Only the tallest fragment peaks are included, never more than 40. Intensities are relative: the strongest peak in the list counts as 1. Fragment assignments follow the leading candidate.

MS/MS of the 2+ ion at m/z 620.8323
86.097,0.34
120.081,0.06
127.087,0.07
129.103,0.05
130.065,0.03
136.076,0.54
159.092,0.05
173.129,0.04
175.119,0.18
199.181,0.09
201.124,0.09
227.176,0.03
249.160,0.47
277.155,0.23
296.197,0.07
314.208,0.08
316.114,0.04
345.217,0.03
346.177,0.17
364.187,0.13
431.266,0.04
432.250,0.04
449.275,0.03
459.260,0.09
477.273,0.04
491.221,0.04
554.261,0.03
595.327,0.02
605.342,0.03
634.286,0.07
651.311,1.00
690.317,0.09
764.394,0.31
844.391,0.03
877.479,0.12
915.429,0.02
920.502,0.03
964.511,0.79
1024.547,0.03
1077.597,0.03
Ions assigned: imm L/I = 86.097 | imm Y = 136.076 | internal LS-CO = 173.129 | y1 = 175.119 | internal LL-CO = 199.181 | internal LS = 201.124 | internal LL = 227.176 | a2 = 249.160 | b2 = 277.155 | internal LSL-H2O = 296.197 | internal LSL = 314.208 | b3-H2O = 346.177 | b3 = 364.187 | a4 = 449.275 | b4-H2O = 459.260 | b4 = 477.273 | y4 = 554.261 | y5-NH3 = 634.286 | y5 = 651.311 | y6 = 764.394 | y7 = 877.479 | y8 = 964.511 | y9 = 1077.597
Matches:
- YLSLLPYTDR (0.99)
PTMs: none; Chemical formula: C58H89N13O17; Theoretical neutral mass: 1239.6499 Da; Share of listed intensity explained: 88%; Source protein: Small ribosomal subunit protein bS18 (rpsR, A0A0M7F250); Protein positions: 64-73; Organism: Enterobacter cloacae

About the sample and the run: The specimen is from Enterobacter cloacae. Sample conditions: strain: ATCC 23355; material: cell lysate; extract: streptavidin enrichment of click-labelled proteins. The digestion used trypsin. Acquired on Q Exactive Plus. Peaks come from MaxQuant's processed lists, in which most multiply charged fragments are given as 1+.